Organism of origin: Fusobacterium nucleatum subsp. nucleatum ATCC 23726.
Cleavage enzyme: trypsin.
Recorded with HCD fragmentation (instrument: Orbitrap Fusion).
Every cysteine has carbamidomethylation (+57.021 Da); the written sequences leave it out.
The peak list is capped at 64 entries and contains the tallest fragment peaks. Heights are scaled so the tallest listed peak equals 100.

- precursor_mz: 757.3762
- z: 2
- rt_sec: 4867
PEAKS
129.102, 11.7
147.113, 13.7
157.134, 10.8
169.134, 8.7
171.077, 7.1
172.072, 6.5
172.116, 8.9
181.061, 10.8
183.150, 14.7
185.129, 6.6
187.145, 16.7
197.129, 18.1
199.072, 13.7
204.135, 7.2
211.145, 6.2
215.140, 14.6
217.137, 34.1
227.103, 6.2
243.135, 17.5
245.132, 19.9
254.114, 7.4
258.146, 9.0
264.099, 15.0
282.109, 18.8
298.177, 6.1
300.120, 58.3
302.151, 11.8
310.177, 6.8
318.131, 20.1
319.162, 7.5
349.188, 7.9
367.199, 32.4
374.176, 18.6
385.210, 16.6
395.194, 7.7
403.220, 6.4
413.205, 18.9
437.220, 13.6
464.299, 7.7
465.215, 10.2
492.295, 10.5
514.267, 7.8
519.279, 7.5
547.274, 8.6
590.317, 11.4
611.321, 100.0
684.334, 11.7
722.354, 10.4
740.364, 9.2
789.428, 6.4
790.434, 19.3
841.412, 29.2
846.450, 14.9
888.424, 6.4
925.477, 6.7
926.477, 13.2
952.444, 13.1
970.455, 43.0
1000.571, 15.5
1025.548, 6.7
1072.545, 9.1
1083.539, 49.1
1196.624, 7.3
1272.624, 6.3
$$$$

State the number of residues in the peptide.
Number of residues: 13.

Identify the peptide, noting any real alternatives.
ESTIIETEPFGYK, very high, 99%

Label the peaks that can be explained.
129.102 y1-18 | 147.113 y1 | 187.145 internal-TI-28 | 197.129 internal-TI-18 | 199.072 b2-18 | 215.140 internal-TI | 227.103 internal-EP | 243.135 internal-IE | 300.120 b3-18 | 302.151 internal-PFG | 310.177 y2 | 318.131 b3 | 349.188 y3-18 | 367.199 y3 | 413.205 b4-18 | 465.215 internal-PFGY | 514.267 y4 | 611.321 y5 | 722.354 y6-18 | 740.364 y6 | 841.412 y7 | 952.444 y8-18 | 970.455 y8 | 1083.539 y9 | 1196.624 y10
Probably mixed in: AILGHPAEGPEAEPISIATVDGK/3 at m/z 758.07, with 185.129 b2 | 204.135 y2 | 319.162 y3 | 492.295 b5 | 519.279 y5 | 590.317 y6 | 789.428 b8 | 790.434 y8 | 846.450 b9 | 1000.571 y10 | 1072.545 b11 | 1272.624 b13